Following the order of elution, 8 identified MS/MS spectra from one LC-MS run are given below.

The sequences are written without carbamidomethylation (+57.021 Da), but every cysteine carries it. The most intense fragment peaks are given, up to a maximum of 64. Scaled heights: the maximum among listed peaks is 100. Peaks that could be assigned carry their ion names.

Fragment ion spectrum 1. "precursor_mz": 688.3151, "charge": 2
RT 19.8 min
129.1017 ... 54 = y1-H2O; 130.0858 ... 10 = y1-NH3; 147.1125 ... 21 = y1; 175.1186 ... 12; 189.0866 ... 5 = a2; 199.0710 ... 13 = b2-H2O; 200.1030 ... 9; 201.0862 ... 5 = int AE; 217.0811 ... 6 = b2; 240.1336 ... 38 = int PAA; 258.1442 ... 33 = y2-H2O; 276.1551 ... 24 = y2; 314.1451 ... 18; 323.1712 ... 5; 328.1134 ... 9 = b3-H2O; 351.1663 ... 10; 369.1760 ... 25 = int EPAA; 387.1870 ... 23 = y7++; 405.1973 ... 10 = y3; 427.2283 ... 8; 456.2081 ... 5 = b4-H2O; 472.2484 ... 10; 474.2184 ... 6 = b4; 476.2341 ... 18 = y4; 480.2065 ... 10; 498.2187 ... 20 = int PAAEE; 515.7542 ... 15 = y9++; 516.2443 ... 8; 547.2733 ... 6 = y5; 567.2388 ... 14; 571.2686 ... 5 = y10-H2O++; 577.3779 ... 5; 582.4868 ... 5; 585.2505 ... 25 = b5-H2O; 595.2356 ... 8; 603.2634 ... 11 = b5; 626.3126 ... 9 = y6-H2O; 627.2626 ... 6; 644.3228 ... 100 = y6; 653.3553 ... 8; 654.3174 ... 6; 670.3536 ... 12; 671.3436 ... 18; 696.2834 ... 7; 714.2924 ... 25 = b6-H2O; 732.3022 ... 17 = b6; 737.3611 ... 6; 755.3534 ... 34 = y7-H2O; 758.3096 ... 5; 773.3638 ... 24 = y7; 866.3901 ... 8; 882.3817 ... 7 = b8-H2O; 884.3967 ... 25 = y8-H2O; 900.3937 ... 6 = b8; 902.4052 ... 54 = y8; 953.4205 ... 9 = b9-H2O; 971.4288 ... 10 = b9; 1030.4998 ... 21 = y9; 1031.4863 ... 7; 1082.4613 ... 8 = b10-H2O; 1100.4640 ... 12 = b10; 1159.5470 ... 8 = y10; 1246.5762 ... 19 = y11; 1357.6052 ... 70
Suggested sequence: ESEKEEPAAEEK
Confidence: 0.99
Not ruled out: none

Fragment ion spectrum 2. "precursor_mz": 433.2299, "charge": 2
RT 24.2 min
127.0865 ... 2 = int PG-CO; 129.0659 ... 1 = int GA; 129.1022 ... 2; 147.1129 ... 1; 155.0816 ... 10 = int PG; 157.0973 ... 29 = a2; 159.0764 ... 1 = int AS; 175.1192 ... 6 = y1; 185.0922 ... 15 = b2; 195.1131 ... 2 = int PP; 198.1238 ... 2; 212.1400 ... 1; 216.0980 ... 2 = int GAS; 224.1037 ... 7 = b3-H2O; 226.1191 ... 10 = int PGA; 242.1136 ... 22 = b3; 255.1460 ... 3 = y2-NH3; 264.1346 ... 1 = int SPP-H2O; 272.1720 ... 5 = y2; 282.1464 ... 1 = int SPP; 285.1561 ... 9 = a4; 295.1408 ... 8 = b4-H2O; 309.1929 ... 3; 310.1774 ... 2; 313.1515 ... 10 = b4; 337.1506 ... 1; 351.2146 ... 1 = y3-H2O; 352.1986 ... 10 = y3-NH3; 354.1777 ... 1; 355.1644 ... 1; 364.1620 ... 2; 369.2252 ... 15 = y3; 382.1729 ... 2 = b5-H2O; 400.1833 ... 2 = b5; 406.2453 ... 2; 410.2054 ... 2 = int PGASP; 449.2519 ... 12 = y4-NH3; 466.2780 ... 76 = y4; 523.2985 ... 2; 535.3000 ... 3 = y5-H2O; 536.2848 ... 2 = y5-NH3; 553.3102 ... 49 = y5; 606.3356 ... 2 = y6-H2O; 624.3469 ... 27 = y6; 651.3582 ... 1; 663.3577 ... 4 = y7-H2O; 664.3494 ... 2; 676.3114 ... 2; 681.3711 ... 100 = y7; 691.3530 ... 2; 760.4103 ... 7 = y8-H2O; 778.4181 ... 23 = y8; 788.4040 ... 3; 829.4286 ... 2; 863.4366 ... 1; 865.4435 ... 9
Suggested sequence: SPGASPPPR
Confidence: 0.99
Not ruled out: none

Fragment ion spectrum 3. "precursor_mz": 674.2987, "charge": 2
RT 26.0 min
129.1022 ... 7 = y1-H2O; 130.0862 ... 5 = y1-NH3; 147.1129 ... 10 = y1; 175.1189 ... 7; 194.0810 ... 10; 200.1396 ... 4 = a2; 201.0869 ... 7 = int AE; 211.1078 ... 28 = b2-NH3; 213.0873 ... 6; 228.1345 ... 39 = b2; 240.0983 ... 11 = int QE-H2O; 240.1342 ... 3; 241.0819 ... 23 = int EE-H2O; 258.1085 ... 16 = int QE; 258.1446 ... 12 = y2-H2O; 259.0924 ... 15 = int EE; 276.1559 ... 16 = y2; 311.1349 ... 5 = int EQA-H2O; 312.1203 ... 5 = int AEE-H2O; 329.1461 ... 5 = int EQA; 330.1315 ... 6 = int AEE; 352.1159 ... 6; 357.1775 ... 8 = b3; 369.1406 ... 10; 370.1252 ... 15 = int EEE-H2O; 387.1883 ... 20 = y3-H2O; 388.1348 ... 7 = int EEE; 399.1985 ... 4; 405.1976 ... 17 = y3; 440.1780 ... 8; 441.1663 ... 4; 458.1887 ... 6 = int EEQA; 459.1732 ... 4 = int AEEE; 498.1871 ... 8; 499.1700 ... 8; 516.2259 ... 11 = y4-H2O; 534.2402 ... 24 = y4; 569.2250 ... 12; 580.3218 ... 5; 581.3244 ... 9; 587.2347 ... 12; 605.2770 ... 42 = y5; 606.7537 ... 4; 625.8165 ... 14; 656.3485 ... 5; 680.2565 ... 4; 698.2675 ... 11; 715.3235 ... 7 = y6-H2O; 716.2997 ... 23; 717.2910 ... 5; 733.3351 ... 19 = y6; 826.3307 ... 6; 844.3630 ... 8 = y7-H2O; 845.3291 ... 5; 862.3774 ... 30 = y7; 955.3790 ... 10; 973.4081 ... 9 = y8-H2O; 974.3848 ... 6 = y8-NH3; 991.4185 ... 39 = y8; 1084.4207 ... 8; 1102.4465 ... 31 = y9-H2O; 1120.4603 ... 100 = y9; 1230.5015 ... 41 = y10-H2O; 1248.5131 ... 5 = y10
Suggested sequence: VQEEEQAEEEK
Confidence: 0.99
Not ruled out: none

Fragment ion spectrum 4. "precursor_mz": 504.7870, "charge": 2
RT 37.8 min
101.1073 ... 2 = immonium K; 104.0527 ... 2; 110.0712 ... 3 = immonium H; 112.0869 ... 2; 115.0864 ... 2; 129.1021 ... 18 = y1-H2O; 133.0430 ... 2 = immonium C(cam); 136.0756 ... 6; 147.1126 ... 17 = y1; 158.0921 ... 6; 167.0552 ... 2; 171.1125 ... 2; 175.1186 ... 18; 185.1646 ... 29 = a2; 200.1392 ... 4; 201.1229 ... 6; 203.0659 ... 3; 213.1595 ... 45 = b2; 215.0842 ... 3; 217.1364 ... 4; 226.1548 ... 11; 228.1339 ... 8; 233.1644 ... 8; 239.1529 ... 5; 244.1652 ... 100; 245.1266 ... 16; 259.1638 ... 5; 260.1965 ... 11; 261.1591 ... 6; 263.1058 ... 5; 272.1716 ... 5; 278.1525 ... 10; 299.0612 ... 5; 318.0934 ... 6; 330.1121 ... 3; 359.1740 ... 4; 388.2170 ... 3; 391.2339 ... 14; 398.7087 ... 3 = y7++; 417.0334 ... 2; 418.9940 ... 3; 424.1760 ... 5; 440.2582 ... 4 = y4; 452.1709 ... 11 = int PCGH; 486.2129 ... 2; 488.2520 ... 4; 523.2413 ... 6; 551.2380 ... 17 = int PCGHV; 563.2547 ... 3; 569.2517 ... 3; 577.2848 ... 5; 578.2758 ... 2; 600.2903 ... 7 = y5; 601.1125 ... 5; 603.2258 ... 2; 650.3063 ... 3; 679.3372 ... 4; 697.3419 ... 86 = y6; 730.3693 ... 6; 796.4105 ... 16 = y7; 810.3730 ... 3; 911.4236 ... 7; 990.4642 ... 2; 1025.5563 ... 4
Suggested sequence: VLVPCGHVK
Confidence: 0.99
Not ruled out: none

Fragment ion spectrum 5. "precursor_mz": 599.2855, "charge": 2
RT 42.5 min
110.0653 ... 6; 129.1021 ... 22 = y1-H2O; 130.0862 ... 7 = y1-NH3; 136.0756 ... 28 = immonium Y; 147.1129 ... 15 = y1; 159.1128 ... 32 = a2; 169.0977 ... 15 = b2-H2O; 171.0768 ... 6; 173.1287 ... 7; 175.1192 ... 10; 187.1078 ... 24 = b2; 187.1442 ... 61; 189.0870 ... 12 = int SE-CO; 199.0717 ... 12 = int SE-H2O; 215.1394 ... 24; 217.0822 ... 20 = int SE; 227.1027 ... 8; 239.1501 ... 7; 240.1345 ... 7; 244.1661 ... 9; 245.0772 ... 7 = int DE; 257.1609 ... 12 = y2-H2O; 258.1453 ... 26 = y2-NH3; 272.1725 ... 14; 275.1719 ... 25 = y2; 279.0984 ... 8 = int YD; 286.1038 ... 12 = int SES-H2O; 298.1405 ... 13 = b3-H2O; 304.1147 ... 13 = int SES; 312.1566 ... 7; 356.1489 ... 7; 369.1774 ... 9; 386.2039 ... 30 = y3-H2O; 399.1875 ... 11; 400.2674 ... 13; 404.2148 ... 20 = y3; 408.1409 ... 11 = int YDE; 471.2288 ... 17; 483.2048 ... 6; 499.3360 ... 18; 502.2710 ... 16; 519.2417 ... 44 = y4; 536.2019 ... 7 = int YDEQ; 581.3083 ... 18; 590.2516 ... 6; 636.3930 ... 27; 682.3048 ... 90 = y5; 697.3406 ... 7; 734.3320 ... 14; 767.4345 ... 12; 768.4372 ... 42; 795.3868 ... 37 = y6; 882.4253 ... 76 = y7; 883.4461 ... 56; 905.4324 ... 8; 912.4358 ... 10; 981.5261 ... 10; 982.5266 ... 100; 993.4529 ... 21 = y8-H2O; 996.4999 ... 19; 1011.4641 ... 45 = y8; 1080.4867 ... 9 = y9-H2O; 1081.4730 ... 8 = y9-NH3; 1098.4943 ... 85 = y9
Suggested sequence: VSESLYDEQK
Confidence: 0.99
Not ruled out: none

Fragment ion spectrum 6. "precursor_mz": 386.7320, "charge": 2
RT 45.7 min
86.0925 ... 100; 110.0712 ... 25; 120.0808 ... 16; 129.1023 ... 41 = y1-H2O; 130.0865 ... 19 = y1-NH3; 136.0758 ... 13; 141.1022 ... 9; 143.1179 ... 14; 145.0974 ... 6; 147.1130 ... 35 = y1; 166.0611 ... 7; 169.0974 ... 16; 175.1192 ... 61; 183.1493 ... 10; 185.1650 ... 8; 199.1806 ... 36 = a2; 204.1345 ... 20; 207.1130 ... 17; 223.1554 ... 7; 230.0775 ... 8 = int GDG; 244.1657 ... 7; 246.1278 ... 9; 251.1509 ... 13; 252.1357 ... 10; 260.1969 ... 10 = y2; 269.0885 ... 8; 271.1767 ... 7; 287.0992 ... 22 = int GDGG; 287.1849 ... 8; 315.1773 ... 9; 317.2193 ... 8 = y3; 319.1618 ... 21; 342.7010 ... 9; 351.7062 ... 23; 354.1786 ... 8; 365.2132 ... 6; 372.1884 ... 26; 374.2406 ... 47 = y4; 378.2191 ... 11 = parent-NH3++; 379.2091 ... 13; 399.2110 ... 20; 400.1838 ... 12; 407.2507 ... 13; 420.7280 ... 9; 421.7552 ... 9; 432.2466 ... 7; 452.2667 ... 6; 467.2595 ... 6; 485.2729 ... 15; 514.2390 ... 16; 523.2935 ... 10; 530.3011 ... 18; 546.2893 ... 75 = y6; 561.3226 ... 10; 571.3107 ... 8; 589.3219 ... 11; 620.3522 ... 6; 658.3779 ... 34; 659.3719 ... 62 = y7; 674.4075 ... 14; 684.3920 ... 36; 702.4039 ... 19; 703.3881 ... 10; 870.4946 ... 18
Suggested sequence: ILGDGGIK
Confidence: 0.99
Not ruled out: none

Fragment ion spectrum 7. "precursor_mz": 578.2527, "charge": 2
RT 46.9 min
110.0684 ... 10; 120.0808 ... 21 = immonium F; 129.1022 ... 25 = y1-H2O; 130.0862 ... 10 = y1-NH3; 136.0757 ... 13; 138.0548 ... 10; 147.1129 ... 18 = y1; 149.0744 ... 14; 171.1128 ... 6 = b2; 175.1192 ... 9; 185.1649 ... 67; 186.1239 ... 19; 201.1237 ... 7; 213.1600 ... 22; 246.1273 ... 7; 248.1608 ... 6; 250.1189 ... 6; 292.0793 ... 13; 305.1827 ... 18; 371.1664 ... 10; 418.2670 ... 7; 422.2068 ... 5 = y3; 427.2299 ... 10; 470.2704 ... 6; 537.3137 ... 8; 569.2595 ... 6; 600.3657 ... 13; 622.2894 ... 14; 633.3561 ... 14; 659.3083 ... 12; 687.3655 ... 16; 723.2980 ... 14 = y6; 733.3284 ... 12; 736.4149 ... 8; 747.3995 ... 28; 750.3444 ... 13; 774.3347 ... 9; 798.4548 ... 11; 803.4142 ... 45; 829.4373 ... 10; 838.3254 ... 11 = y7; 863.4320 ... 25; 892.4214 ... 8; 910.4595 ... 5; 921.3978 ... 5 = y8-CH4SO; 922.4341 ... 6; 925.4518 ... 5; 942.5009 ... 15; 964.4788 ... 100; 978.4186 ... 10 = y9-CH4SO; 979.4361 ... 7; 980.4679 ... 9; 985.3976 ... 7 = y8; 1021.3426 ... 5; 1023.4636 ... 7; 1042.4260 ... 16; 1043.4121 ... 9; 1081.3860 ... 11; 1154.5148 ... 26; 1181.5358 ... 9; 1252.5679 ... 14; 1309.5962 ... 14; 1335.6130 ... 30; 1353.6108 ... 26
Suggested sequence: IGFDGEDM(+15.99)QK
Confidence: 0.90
Not ruled out: none
Likely co-fragmented peptide: MCLQCDVTK, charge 2, m/z 577.75; its peaks: 248.1608 y2; 292.0793 b2; 622.2894 y5; 750.3444 y6; 863.4320 y7; 1023.4636 y8

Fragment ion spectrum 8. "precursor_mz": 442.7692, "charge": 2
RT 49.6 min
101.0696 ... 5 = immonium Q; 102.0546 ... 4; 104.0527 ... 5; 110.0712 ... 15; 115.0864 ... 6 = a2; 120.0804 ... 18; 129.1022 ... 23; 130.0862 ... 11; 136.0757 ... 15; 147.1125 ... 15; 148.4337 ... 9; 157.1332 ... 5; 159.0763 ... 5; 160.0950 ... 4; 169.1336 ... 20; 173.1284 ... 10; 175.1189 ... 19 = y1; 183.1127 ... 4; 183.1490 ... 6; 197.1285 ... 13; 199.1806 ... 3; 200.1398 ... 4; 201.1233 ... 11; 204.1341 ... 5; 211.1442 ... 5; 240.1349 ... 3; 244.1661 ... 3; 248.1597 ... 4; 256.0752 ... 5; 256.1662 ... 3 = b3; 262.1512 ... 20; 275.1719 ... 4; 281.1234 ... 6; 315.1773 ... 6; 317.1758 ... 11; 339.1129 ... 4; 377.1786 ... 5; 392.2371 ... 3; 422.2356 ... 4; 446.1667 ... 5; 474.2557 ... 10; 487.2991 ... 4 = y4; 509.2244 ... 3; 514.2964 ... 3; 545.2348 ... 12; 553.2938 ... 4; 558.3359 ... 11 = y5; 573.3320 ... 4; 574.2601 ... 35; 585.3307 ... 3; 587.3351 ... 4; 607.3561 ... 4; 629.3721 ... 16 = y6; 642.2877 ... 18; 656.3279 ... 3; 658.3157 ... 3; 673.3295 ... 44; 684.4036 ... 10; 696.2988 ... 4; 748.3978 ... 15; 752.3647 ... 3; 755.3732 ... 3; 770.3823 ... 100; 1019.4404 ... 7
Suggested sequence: AALAALQAR
Confidence: 0.90
Not ruled out: none

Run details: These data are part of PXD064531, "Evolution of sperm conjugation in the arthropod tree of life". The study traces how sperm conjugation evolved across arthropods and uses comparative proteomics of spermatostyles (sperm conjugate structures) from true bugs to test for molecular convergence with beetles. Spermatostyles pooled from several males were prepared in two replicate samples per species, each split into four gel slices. Spermatostyles microdissected from seminal vesicles, sperm removed, solubilised in Laemmli buffer, separated by SDS-PAGE into 4 slices, in-gel trypsin digestion; nanoLC C18 90 min gradient on Orbitrap Fusion Lumos, data-dependent top-20 CID MS/MS. The sample: organism: Cuerna striata; material: spermatostyles (pooled from several males); extract: SDS-PAGE gel slice, in-gel tryptic digest; fraction: gel slice 2. Protease: trypsin. Instrument of acquisition: Orbitrap Fusion Lumos.